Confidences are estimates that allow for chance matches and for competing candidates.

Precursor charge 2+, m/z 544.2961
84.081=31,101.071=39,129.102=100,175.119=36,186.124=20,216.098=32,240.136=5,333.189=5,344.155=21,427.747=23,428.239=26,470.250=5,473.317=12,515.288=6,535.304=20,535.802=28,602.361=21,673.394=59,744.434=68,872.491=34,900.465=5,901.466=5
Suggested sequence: TNQAAEVAKR (0.99)
Elemental formula: C44H78N16O16; Theoretical neutral mass: 1086.5782 Da; Mass error: -0.5 ppm; Bonds covered: 6 of 9; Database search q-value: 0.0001; Protein: Peptide chain release factor 3 (prfC, Q88PH8); Observed mass: 1086.578 Da
Peaks accounted for: immonium K-NH3 84.08, immonium Q 101.07, y1 175.12, b2 216.10, b3 344.16, y8-H2O++ 427.75, y8-NH3++ 428.24, y4 473.32, y5 602.36, y6 673.39, y7 744.43, y8 872.49

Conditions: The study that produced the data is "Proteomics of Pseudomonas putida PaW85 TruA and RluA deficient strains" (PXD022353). Taxon: Pseudomonas putida KT2440. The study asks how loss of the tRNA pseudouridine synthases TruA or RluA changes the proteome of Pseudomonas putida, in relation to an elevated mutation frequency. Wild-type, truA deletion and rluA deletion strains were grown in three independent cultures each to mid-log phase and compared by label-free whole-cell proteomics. Conditions of this sample: strain: PaW85 (KT2440 isogenic); material: whole cells; genotype: truA deletion; medium: M9 glucose + casamino acids; time: mid-log phase. Digest: trypsin. Instrument = LTQ Orbitrap XL.